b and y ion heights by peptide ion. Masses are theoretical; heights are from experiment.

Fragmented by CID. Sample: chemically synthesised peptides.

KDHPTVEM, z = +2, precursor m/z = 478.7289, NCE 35
828.356   33 (y7)
807.400   494 (b7)
713.329   110 (y6)
678.357   527 (b6)
579.289   132 (b5)
576.270   999 (y5)
479.217   11 (y4)
414.681   44 (y7++)
404.203   933 (b7++)
381.188   922 (b3)
378.169   77 (y3)
357.168   230 (y6++)
339.682   22 (b6++)
279.101   110 (y2)
244.129   121 (b2)
150.058   154 (y1)

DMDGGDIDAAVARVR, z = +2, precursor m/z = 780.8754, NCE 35
1386.632   60 (b14)
1287.563   20 (b13)
970.579   20 (y9)
961.357   30 (b10)
890.320   20 (b9)
857.495   40 (y8)
819.283   80 (b8)
742.468   490 (y7)
723.362   749 (y14++)
704.256   80 (b7)
693.820   30 (b14++)
671.431   40 (y6)
657.842   140 (y13++)
644.285   20 (b13++)
600.394   999 (y5)
591.172   90 (b6)
571.817   20 (y11++)
543.307   30 (y10++)
501.326   30 (y4)
485.793   549 (y9++)
476.145   40 (b5)
430.288   20 (y3)
429.251   40 (y8++)
371.738   420 (y7++)
274.187   20 (y2)

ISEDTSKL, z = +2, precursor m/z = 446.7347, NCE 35
779.378   549 (y7)
761.368   260 (b7)
692.346   759 (y6)
633.273   90 (b6)
563.304   210 (y5)
546.241   30 (b5)
390.193   999 (y7++)
381.187   260 (b7++)
347.229   90 (y3)
330.166   60 (b3)
260.197   40 (y2)
201.123   450 (b2)
132.102   40 (y1)

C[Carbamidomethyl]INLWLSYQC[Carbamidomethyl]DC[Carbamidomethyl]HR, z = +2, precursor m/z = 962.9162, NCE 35
1750.714   40 (b13)
1651.710   50 (y12)
1537.667   40 (y11)
1453.624   50 (b11)
1424.583   420 (y10)
1238.504   729 (y9)
1178.566   50 (b9)
1125.420   999 (y8)
1050.508   30 (b8)
1038.388   300 (y7)
887.444   70 (b7)
882.901   40 (y13++)
875.860   90 (b13++)
875.325   250 (y6)
826.359   240 (y12++)
800.412   130 (b6)
769.337   90 (y11++)
747.266   220 (y5)
712.795   30 (y10++)
687.328   160 (b5)
619.756   20 (y9++)
587.235   80 (y4)
563.214   20 (y8++)
501.249   130 (b4)
472.209   160 (y3)
388.165   100 (b3)
312.178   20 (y2)
274.122   20 (b2)

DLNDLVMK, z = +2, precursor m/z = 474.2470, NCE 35
801.381   80 (b7)
719.376   999 (y6)
670.341   90 (b6)
605.333   110 (y5)
571.272   40 (b5)
490.306   30 (y4)
458.188   20 (b4)
416.733   40 (y7++)
377.222   70 (y3)
360.191   10 (y6++)
343.161   90 (b3)
278.153   130 (y2)
245.657   70 (y4++)
229.118   250 (b2)
147.113   40 (y1)

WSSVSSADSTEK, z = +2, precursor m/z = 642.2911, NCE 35
1137.469   42 (b11)
1097.496   98 (y11)
1010.464   619 (y10)
1008.427   28 (b10)
923.432   197 (y9)
907.379   14 (b9)
824.363   816 (y8)
820.347   84 (b8)
737.331   267 (y7)
705.320   56 (b7)
650.299   155 (y6)
634.283   999 (b6)
579.262   239 (y5)
549.251   56 (y11++)
547.251   127 (b5)
505.735   56 (y10++)
464.235   155 (y4)
462.219   14 (y9++)
460.219   84 (b4)
412.685   42 (y8++)
377.203   42 (y3)
361.151   42 (b3)
325.653   42 (y6++)
276.155   42 (y2)
274.119   141 (b2)

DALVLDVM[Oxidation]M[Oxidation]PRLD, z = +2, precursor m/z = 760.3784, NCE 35
1273.628   40 (b11)
1220.601   120 (y10)
1121.533   999 (y9)
1117.527   20 (b10)
1020.474   579 (b9)
1008.449   909 (y8)
893.422   290 (y7)
873.439   280 (b8)
794.354   649 (y6)
726.403   310 (b7)
702.865   60 (y12++)
693.860   190 (b12++)
667.346   160 (y11++)
647.318   470 (y5)
637.318   200 (b11++)
627.335   140 (b6)
610.804   320 (y10++)
561.270   80 (y9++)
512.308   230 (b5)
500.283   839 (y4)
403.230   30 (y3)
399.224   380 (b4)
397.680   10 (y6++)
300.155   300 (b3)

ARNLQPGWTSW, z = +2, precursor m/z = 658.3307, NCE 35
1111.564   50 (b10)
1024.532   70 (b9)
923.485   160 (b8)
861.389   20 (y7)
737.405   20 (b7)
733.330   839 (y6)
636.278   40 (y5)
583.331   999 (b5)
579.256   20 (y4)
556.286   90 (b10++)
512.770   20 (b9++)
462.246   10 (b8++)
455.272   40 (b4)
393.177   60 (y3)
292.129   50 (y2)
205.097   40 (y1)

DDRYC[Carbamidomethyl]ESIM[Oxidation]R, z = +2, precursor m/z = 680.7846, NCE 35
1186.450   38 (b9)
839.299   115 (b6)
651.313   38 (y5)
623.271   999 (y9++)
565.758   346 (y8++)
522.270   115 (y4)

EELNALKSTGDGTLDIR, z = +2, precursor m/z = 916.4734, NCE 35
1702.897   11 (y16)
1657.828   34 (b16)
1544.744   752 (b15)
1460.770   34 (y14)
1429.717   34 (b14)
1346.727   135 (y13)
1316.633   22 (b13)
1275.690   225 (y12)
1215.585   22 (b12)
1162.606   550 (y11)
1158.564   528 (b11)
1043.537   45 (b10)
1034.511   999 (y10)
986.515   45 (b9)
947.479   247 (y9)
885.468   337 (b8)
851.952   202 (y16++)
846.432   292 (y8)
829.418   123 (b16++)
798.436   56 (b7)
789.410   79 (y7)
787.431   393 (y15++)
772.876   45 (b15++)
730.889   191 (y14++)
715.362   56 (b14++)
674.383   831 (y6)
673.867   45 (y13++)
670.341   157 (b6)
658.820   34 (b13++)
638.349   22 (y12++)
617.362   11 (y5)
608.296   34 (b12++)
581.807   45 (y11++)
557.257   101 (b5)
522.272   11 (b10++)
516.314   22 (y4)
493.761   11 (b9++)
486.219   67 (b4)
474.243   11 (y9++)
443.237   11 (b8++)
403.230   22 (y3)
372.177   34 (b3)
288.203   348 (y2)

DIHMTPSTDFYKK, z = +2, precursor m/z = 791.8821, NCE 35
1436.651   50 (b12)
1354.646   10 (y11)
1308.557   140 (b11)
1217.587   460 (y10)
1145.493   40 (b10)
1086.547   639 (y9)
998.425   140 (b9)
985.499   909 (y8)
888.446   40 (y7)
883.398   20 (b8)
782.350   839 (b7)
734.369   450 (y12++)
718.829   80 (b12++)
700.366   40 (y5)
695.318   30 (b6)
677.827   999 (y11++)
654.782   20 (b11++)
609.297   70 (y10++)
598.265   350 (b5)
585.340   220 (y4)
573.250   40 (b10++)
543.777   30 (y9++)
497.218   220 (b4)
493.253   10 (y8++)
442.203   30 (b8++)
438.271   30 (y3)
401.211   50 (y6++)
366.177   360 (b3)
348.163   160 (b6++)
275.208   30 (y2)